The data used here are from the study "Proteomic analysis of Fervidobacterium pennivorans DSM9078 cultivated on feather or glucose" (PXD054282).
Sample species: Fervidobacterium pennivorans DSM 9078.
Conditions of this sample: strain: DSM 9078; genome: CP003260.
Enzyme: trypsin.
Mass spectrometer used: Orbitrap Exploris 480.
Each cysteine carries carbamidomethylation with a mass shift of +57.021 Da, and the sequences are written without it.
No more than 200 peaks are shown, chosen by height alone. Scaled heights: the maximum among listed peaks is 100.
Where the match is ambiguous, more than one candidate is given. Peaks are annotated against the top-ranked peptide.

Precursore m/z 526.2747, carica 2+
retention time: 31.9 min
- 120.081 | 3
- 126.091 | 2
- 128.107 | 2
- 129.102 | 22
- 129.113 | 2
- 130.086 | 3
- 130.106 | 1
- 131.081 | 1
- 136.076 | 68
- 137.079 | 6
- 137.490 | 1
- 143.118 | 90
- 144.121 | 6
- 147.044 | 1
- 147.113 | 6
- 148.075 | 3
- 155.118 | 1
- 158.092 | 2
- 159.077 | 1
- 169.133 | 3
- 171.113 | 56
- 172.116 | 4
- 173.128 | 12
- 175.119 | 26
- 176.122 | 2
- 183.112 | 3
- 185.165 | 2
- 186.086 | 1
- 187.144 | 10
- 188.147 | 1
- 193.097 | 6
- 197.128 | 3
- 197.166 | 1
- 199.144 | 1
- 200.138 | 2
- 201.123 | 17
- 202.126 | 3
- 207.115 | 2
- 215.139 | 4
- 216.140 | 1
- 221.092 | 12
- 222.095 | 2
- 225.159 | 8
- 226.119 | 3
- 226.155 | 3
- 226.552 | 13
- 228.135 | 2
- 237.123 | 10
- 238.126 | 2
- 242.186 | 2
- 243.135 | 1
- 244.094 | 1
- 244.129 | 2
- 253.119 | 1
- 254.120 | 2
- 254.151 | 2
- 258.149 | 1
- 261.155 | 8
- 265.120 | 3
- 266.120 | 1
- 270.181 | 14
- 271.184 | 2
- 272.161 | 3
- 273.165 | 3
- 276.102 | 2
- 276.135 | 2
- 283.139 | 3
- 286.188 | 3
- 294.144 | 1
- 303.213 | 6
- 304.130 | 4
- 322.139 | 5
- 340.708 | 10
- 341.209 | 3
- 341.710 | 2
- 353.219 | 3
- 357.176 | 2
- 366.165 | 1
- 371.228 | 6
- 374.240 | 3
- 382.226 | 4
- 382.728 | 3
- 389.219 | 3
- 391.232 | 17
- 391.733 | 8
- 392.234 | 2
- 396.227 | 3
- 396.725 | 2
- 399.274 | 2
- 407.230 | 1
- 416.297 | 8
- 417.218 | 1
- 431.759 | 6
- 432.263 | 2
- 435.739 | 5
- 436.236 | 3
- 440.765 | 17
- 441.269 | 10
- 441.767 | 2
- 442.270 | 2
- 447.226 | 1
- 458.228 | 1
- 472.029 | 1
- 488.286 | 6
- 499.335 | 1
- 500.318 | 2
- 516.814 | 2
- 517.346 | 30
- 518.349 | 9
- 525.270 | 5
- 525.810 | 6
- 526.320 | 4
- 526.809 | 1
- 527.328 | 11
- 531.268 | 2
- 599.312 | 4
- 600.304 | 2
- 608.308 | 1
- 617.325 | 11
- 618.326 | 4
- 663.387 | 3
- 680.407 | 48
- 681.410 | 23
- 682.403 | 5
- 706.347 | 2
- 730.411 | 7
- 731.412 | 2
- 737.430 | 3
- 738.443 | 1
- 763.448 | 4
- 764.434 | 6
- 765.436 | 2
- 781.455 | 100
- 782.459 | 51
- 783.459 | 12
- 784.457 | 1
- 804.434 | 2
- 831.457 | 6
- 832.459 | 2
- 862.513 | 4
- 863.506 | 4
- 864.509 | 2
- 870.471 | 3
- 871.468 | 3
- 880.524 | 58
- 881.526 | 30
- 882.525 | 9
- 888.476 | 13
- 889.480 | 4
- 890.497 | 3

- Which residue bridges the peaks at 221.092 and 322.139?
  Peak-to-peak difference 101.047; matches threonine (T), residue mass 101.048.

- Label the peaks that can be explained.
  147.113 y1 +K; 261.155 y2 +N; 374.240 y3 +L; 488.286 y4 +N; 617.325 y5 +E; 730.411 y6 +I; 831.457 y7 +T; 888.476 y8 +G; 221.092 b2 +YG; 322.139 b3 +T; 129.102 y1-H2O; 130.086 y1-NH3; 244.129 y2-NH3; 599.312 y5-H2O; 600.304 y5-NH3; 407.230 y7-H2O(2+); 870.471 y8-H2O; 435.739 y8-H2O(2+); 304.130 b3-H2O; 417.218 b4-H2O; 193.097 a2; 294.144 a3; 136.076 imm(Y); 130.106 y1-H2O iso1; 137.079 imm(Y) iso1; 222.095 b2 iso1; 618.326 y5 iso1; 731.412 y6 iso1; 832.459 y7 iso1; 871.468 y8-H2O iso1; 889.480 y8 iso1

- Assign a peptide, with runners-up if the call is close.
  * YGTIENLNK	confident, 99%

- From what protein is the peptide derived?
  Beta-galactosidase (Ferpe_0848, H9UBS1), residues 167 to 175.

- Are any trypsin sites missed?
  Count: 0.